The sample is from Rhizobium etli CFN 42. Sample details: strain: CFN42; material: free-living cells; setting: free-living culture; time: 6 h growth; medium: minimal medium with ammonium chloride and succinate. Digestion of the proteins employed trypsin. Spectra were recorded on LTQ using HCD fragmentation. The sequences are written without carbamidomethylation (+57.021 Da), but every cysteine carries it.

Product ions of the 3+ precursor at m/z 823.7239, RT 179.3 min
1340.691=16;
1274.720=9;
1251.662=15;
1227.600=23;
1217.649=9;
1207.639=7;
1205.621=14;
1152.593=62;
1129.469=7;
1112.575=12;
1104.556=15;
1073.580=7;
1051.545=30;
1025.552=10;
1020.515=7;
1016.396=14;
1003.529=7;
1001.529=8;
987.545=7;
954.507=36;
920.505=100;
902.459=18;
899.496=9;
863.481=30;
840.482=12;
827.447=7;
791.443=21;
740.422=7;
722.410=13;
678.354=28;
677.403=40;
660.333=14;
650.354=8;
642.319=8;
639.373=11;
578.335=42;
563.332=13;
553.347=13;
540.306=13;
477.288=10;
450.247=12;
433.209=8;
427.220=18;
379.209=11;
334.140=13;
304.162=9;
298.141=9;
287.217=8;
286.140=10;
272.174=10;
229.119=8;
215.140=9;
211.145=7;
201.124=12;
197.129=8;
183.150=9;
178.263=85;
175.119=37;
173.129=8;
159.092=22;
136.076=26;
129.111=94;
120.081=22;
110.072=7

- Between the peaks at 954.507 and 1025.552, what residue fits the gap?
  Difference 71.045, in line with alanine (A) (residue mass 71.037).

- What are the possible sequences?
  NADNATDQDAILDSAYLDIAGFR (confident, 99%)

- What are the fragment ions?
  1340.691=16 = y12+;
1274.720=9 = unknown;
1251.662=15 = unknown;
1227.600=23 = y11+;
1217.649=9 = unknown;
1207.639=7 = unknown;
1205.621=14 = unknown;
1152.593=62 = unknown;
1129.469=7 = b11+;
1112.575=12 = y10+;
1104.556=15 = unknown;
1073.580=7 = unknown;
1051.545=30 = unknown;
1025.552=10 = y9+;
1020.515=7 = unknown;
1016.396=14 = b10+;
1003.529=7 = unknown;
1001.529=8 = unknown;
987.545=7 = unknown;
954.507=36 = y8+;
920.505=100 = unknown;
902.459=18 = unknown;
899.496=9 = unknown;
863.481=30 = unknown;
840.482=12 = unknown;
827.447=7 = unknown;
791.443=21 = y7+;
740.422=7 = unknown;
722.410=13 = unknown;
678.354=28 = y6+;
677.403=40 = unknown;
660.333=14 = unknown;
650.354=8 = unknown;
642.319=8 = unknown;
639.373=11 = unknown;
578.335=42 = unknown;
563.332=13 = y5+;
553.347=13 = unknown;
540.306=13 = unknown;
477.288=10 = unknown;
450.247=12 = y4+;
433.209=8 = unknown;
427.220=18 = unknown;
379.209=11 = y3+;
334.140=13 = unknown;
304.162=9 = unknown;
298.141=9 = unknown;
287.217=8 = unknown;
286.140=10 = unknown;
272.174=10 = unknown;
229.119=8 = unknown;
215.140=9 = unknown;
211.145=7 = unknown;
201.124=12 = unknown;
197.129=8 = unknown;
183.150=9 = unknown;
178.263=85 = unknown;
175.119=37 = y1+;
173.129=8 = unknown;
159.092=22 = unknown;
136.076=26 = imm. Y;
129.111=94 = unknown;
120.081=22 = imm. F;
110.072=7 = unknown

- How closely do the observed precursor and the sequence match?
  Using the theoretical m/z of 823.7225, one obtains an error of +1.7 ppm.

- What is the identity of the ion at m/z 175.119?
  The peak at m/z 175.119 is the ion y1+, which here means the last residue (R), charge 1+.